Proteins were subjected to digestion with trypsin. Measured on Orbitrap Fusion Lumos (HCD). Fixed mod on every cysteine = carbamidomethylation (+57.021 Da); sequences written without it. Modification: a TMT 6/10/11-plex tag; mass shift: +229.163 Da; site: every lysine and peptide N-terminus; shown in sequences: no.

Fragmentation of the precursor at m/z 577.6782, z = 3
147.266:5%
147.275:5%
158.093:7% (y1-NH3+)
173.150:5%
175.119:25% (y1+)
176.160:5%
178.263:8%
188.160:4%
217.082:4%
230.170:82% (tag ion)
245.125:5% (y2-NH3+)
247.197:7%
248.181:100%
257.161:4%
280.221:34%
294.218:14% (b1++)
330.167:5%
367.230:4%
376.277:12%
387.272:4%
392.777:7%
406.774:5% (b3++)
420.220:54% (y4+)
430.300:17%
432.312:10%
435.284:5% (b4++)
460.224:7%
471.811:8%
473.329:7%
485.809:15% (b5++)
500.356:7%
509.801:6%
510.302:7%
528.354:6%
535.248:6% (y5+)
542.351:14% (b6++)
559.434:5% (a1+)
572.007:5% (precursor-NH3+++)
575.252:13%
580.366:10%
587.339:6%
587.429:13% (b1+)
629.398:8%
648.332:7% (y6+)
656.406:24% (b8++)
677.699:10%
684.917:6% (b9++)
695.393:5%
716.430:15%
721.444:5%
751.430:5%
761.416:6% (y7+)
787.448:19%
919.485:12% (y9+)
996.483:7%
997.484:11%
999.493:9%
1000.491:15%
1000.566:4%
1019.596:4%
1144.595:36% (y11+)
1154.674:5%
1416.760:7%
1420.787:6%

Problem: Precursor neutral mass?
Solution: From (m/z − 1.00728) × 3 we get 1730.013 Da.

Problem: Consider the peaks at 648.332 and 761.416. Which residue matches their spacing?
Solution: Subtraction gives 113.084, which matches the residue mass of leucine or isoleucine (L/I) (113.084).

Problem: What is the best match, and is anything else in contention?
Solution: KPQGTLLDGTSR
Probability: 99%

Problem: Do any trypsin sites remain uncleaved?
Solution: Zero missed sites.

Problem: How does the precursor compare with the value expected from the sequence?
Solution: The expected m/z is 577.6770, making the error +2.0 ppm.

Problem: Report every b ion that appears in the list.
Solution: b1, b3, b4, b5, b6, b8 and b9.